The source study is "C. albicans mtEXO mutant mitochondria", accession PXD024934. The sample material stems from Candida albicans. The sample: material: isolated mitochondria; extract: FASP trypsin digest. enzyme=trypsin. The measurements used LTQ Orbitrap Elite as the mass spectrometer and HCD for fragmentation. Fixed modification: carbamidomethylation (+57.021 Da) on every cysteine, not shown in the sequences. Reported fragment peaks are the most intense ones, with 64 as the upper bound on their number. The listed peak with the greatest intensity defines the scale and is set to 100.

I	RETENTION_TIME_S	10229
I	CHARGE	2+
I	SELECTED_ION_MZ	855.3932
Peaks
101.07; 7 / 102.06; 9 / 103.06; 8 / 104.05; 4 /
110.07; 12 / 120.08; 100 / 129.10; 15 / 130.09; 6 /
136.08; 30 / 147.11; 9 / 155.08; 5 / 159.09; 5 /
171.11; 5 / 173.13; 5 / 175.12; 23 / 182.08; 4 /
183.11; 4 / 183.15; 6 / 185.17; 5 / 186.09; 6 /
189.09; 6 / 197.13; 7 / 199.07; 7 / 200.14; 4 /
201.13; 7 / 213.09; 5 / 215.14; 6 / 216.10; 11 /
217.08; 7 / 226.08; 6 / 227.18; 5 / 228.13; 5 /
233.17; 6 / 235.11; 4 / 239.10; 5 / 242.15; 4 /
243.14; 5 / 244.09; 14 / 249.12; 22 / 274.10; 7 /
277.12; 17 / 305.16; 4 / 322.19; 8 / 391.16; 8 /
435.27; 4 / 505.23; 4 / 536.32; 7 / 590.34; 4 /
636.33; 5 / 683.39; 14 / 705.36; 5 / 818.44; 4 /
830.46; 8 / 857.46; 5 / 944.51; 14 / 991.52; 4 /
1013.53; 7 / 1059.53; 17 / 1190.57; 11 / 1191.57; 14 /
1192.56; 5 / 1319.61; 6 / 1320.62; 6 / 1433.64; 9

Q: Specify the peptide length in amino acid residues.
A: A total of 13 residues.

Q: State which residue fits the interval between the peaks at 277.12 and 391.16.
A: The gap is 114.04, which matches asparagine (N), residue mass 114.04.

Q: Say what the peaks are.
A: 175.12: y1 +R | 322.19: y2 +F | 435.27: y3 +L | 536.32: y4 +T | 683.39: y5 +F | 830.46: y6 +F | 944.51: y7 +N | 1059.53: y8 +D | 1190.57: y9 +M | 1319.61: y10 +E | 1433.64: y11 +N | 277.12: b2 +FE | 391.16: b3 +N | 305.16: y2-NH3 | 249.12: a2 | 197.13: int(TL-H2O) | 215.14: int(TL) | 216.10: int(EN-CO) | 226.08: int(EN-H2O) | 244.09: int(EN) | 102.06: imm. E | 104.05: imm. M | 120.08: imm. F | 1191.57: y9 iso1 | 1320.62: y10 iso1

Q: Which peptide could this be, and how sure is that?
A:
1. FENEMDNFFTLFR (0.99)

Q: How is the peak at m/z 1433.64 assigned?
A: The peak at m/z 1433.64 belongs to y11, i.e. the last 11 residues (NEMDNFFTLFR), charge 1+.

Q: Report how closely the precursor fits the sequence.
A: We calculate m/z 855.3850, so the error is +9.5 ppm.

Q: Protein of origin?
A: UTP--glucose-1-phosphate uridylyltransferase (UGP1, Q59KI0), residues 49 to 61.